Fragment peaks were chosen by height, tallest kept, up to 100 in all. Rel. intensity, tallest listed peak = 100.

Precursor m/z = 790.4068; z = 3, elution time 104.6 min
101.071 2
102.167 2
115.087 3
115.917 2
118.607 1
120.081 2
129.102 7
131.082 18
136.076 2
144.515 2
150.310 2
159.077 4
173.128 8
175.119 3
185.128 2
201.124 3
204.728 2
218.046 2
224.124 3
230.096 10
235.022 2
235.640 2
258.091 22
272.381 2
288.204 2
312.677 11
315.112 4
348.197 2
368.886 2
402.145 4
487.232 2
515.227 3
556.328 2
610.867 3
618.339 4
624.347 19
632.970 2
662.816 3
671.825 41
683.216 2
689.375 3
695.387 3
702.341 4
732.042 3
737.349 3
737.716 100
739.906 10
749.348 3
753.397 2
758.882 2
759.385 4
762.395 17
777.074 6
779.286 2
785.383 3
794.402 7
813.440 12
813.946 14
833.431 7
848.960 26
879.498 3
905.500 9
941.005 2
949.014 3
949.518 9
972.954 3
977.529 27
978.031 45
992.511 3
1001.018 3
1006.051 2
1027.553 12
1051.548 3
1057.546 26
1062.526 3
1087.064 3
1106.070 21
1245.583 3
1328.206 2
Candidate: SAPC[Carbamidomethyl]GSLAFSGDRALALAPGPPTR (confidence 0.99)
Molecular formula: C102H165N31O32S
Theoretical neutral mass: 2368.1958 Da
Error: +1.2 ppm
Protein: Microtubule-associated protein 1A (MAP1A, P78559)
Taxon: Homo sapiens
Order not fixed by the main ion series: S1-A2, S10-L15, A16-L17, P19-G20, P21-T23
Fragment assignments: 120.081 (F immonium) | 131.082 (a2) | 159.077 (b2) | 175.119 (y1) | 235.640 (y4(2+)) | 312.677 (y6(2+)) | 315.112 (PC[Carbamidomethyl]G internal) | 348.197 (y7(2+)) | 402.145 (PC[Carbamidomethyl]GS internal) | 515.227 (PC[Carbamidomethyl]GSL internal) | 624.347 (y6) | 695.387 (y7) | 737.349 (b15-NH3(2+)) | 737.716 (y22(3+)) | 739.906 (y15(2+)) | 813.440 (y16(2+)) | 813.946 (y16(2+) isotope) | 848.960 (y17(2+)) | 879.498 (y9) | 905.500 (y18(2+)) | 949.014 (y19(2+)) | 977.529 (y20(2+)) | 978.031 (y20(2+) isotope) | 1057.546 (y21(2+)) | 1106.070 (y22(2+))

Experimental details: Material from Homo sapiens was analysed. Sample conditions: strain: K562; material: cytoplasmic fraction; extract: total protein; method: nanoLC-MS/MS Q Exactive Plus, data-dependent. The proteins were cleaved with trypsin. Fragmentation used: HCD.